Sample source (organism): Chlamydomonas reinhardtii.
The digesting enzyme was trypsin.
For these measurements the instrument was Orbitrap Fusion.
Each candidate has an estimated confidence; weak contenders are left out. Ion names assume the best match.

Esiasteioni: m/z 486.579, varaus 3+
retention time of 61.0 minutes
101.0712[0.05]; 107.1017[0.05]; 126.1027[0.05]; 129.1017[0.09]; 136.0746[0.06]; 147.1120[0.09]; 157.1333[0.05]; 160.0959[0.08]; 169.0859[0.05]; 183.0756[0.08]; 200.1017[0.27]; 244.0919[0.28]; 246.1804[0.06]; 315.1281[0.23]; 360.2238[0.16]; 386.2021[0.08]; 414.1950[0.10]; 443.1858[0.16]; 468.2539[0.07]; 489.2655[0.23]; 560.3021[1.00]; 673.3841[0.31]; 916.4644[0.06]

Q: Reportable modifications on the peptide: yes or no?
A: No, nothing to report.

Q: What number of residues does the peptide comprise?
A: Peptide length = 15 residues.

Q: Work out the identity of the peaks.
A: 147.11 (y1 +K), 246.18 (y2 +V), 360.22 (y3 +N), 489.27 (y4 +E), 560.30 (y5 +A), 673.38 (y6 +I), 916.46 (y9 +DGA), 200.10 (b2 +AQ), 443.19 (b5 +AGD), 129.10 (y1-H2O), 183.08 (b2-NH3), 244.09 (int. EN), 315.13 (int. AEN), 414.20 (int. AENV), 101.07 (imm. Q)

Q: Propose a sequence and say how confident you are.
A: AQAGDVDGAIAENVK
Conf.: 0.99
Could also be: none found

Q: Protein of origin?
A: Carbonic anhydrase (beta-CA2, Q39590), residues 214 to 228 (other genes whose proteins hold it: 3).

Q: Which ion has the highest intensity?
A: The annotation at m/z 560.3021 is y5, which stands for the last 5 residues (AENVK), charge 1+.

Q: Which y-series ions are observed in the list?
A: y1, y2, y3, y4, y5, y6 and y9.

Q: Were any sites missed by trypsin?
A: Missed cleavages: none.